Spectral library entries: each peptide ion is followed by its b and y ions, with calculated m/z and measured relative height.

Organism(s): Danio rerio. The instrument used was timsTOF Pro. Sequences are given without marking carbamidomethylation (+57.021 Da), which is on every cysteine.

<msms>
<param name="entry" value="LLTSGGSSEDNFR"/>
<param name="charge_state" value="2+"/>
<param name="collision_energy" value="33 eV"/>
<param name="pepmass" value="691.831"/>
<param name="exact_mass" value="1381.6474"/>
<mass>322.187 328.223 415.255 436.230 551.257 680.300 703.362 767.332 854.364 911.385 947.432 968.407 1055.439 1156.487 1269.571</mass>
<int>34 47 45 44 67 59 83 44 52 14 16 78 100 19 16</int>
<assignment>"y2" "b3" "b4" "y3" "y4" "y5" "b8" "y6" "y7" "y8" "b10" "y9" "y10" "y11" "y12"</assignment>
</msms>

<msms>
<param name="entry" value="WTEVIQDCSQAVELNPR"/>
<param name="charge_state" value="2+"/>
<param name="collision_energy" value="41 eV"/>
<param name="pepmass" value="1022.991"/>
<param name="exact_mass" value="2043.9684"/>
<mass>272.172 288.134 386.215 417.177 499.299 516.245 628.341 629.329 727.410 757.388 798.447 872.415 1013.537 1032.446 1173.568 1318.573 1416.654 1417.642 1529.738</mass>
<int>64 58 55 67 66 72 94 100 27 68 32 35 31 48 28 11 53 13 11</int>
<assignment>"y2" "b2" "y3" "b3" "y4" "b4" "y5" "b5" "y6" "b6" "y7" "b7" "y9" "b8" "y10" "b11" "y12" "b12" "y13"</assignment>
</msms>

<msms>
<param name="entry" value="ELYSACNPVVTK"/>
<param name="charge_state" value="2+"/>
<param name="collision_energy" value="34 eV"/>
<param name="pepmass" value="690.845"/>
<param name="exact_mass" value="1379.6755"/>
<mass>243.134 248.160 347.229 406.197 446.297 493.229 543.350 564.266 657.393 724.297 817.424 838.340 888.461 975.493 1034.461 1138.556</mass>
<int>61 96 84 18 23 96 100 18 41 46 41 64 54 52 73 32</int>
<assignment>"b2" "y2" "y3" "b3" "y4" "b4" "y5" "b5" "y6" "b6" "y7" "b7" "y8" "y9" "b9" "y10"</assignment>
</msms>

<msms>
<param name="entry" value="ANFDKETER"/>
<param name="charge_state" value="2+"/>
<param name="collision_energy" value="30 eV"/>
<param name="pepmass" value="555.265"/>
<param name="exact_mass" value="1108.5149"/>
<mass>186.087 304.162 333.156 405.209 448.183 534.252 662.347 705.320 777.374 806.368 924.442 935.411 1038.485</mass>
<int>2 12 23 28 20 100 41 10 64 2 26 3 5</int>
<assignment>"b2" "y2" "b3" "y3" "b4" "y4" "y5" "b6" "y6" "b7" "y7" "b8" "y8"</assignment>
</msms>

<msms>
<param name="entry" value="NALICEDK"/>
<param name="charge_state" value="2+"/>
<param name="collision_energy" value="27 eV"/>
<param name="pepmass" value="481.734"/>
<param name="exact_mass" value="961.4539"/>
<mass>262.140 299.171 391.182 551.213 664.297 777.381 848.418</mass>
<int>4 20 14 100 36 19 7</int>
<assignment>"y2" "b3" "y3" "y4" "y5" "y6" "y7"</assignment>
</msms>

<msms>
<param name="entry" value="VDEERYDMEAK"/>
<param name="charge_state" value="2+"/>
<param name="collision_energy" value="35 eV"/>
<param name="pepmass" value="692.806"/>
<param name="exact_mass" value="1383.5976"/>
<mass>215.103 218.150 344.145 347.193 473.188 478.233 593.260 629.289 756.323 792.352 907.379 912.424 1038.420 1167.462 1170.510 1238.499 1285.536</mass>
<int>27 37 24 51 23 100 24 25 30 5 66 13 12 19 6 6 10</int>
<assignment>"b2" "y2" "b3" "y3" "b4" "y4" "y5" "b5" "y6" "b6" "b7" "y7" "b8" "b9" "y9" "b10" "y10"</assignment>
</msms>

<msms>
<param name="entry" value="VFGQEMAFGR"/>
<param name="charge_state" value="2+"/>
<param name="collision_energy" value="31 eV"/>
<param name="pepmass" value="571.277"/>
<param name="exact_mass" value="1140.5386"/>
<mass>232.140 247.144 304.166 379.209 432.224 450.246 561.267 581.286 692.307 710.329 763.344 838.388 895.409 910.413 1042.478</mass>
<int>4 6 6 10 2 29 2 30 1 51 1 3 100 1 1</int>
<assignment>"y2" "b2" "b3" "y3" "b4" "y4" "b5" "y5" "b6" "y6" "b7" "y7" "y8" "b8" "y9"</assignment>
</msms>

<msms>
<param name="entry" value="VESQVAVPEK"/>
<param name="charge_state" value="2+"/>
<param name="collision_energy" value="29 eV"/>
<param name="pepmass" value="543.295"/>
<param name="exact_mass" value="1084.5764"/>
<mass>229.118 276.155 316.150 373.208 444.209 472.277 543.277 543.314 614.314 642.382 713.383 770.441 857.473 986.515</mass>
<int>64 22 10 100 48 23 10 41 25 26 45 41 24 13</int>
<assignment>"b2" "y2" "b3" "y3" "b4" "y4" "b5" "y5" "b6" "y6" "b7" "y7" "y8" "y9"</assignment>
</msms>